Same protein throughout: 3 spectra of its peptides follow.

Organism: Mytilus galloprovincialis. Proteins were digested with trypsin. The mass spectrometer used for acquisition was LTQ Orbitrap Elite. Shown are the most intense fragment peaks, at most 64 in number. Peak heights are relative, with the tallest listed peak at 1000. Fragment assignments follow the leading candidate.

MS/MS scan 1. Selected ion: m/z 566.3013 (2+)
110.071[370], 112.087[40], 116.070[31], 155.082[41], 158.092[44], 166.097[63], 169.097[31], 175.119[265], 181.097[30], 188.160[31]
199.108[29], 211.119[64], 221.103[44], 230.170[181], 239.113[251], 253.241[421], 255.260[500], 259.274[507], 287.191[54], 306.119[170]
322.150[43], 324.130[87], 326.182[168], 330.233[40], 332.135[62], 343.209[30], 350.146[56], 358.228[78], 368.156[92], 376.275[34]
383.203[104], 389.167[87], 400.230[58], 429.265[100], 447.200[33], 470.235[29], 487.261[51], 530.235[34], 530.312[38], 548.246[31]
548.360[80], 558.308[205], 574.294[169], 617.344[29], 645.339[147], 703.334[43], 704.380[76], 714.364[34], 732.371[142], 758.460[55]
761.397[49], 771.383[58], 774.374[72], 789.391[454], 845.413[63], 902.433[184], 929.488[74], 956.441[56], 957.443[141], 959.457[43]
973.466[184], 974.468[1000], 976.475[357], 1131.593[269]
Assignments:
y(1)+ 175.119
y(3)+ 343.209
y(4)+ 400.230
y(5)+ 487.261
y(6)+ 574.294
y(7)+ 703.334
y(8)+ 774.374
y(9)+ 845.413
b(1)+ 287.191
b(2)+ 358.228
b(3)+ 429.265
b(4)+ 558.308
b(5)+ 645.339
b(6)+ 732.371
b(7)+ 789.391
y(1)-NH3+ 158.092
y(3)-NH3+ 326.182
y(4)-NH3+ 383.203
y(5)-NH3+ 470.235
b(6)-H2O+ 714.364
b(7)-H2O+ 771.383
a(2)+ 330.233
a(4)+ 530.312
a(5)+ 617.344
a(6)+ 704.380
a(7)+ 761.397
precursor+ 1131.593
immonium R-NH3 112.087
cleaved tag 230.170
Candidate: (+229.16)-GAAESSGPAR [99%]

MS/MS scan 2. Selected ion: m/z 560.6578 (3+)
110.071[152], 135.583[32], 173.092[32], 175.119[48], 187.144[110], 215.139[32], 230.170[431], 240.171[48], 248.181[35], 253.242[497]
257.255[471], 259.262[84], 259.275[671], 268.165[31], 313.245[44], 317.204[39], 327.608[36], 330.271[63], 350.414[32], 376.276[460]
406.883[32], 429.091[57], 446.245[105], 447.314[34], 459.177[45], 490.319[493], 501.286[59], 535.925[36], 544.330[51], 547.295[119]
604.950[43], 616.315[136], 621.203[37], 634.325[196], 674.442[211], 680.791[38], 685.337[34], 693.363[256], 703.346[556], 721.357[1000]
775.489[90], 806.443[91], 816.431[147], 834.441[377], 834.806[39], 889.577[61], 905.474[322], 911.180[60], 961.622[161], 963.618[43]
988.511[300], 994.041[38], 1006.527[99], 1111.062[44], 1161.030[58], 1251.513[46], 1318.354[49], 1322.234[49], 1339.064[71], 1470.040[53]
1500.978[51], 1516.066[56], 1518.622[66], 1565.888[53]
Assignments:
y(1)+ 376.276
y(2)+ 490.319
y(4)+ 674.442
y(5)+ 775.489
b(1)+ 317.204
b(2)+ 446.245
b(3)+ 547.295
b(4)+ 634.325
b(5)+ 721.357
b(6)+ 834.441
b(7)+ 905.474
b(8)+ 1006.527
y(3)-NH3+ 544.330
b(4)-H2O+ 616.315
b(5)-H2O+ 703.346
b(6)-H2O+ 816.431
b(8)-H2O+ 988.511
a(5)+ 693.363
a(6)+ 806.443
int AT 173.092
int TL-CO 187.144
int TL 215.139
cleaved tag 230.170
Candidate: (+229.16)-SETSSLATLANK(+229.16) [99%]

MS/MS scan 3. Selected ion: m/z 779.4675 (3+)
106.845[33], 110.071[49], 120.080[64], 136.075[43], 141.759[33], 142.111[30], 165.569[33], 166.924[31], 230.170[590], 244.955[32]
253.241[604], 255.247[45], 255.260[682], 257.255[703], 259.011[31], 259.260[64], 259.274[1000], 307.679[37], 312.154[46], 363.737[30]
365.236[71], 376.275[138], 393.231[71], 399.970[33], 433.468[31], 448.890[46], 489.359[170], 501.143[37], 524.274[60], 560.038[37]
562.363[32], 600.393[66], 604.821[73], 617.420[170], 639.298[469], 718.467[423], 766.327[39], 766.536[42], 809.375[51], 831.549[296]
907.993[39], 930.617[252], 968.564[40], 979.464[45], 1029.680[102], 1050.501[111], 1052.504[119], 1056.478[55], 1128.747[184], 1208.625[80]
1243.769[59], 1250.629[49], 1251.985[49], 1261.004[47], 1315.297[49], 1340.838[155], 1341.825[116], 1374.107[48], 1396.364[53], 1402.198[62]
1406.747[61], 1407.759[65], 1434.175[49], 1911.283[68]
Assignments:
y(1)+ 376.275
y(2)+ 489.359
y(3)+ 617.420
y(4)+ 718.467
y(5)+ 831.549
y(6)+ 930.617
y(7)+ 1029.680
y(8)+ 1128.747
y(9)+ 1243.769
y(10)+ 1340.838
b(1)+ 393.231
b(2)+ 524.274
b(3)+ 639.298
b(6)+ 1208.625
b(6)++ 604.821
y(3)-NH3+ 600.393
a(1)+ 365.236
int PDV 312.154
immonium Y 136.075
cleaved tag 230.170
Candidate: (+229.16)-YMDK(+229.16)PDVVVLTQLK(+229.16) [99%]

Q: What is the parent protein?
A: Endonuclease/exonuclease/phosphatase domain-containing protein (MGAL_10B017030, A0A8B6C964).

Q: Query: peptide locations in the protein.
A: GAAESSGPAR (8-17), SETSSLATLANK (768-779), YMDKPDVVVLTQLK (797-810).

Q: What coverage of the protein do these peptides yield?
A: 36 out of 994 residues (4%).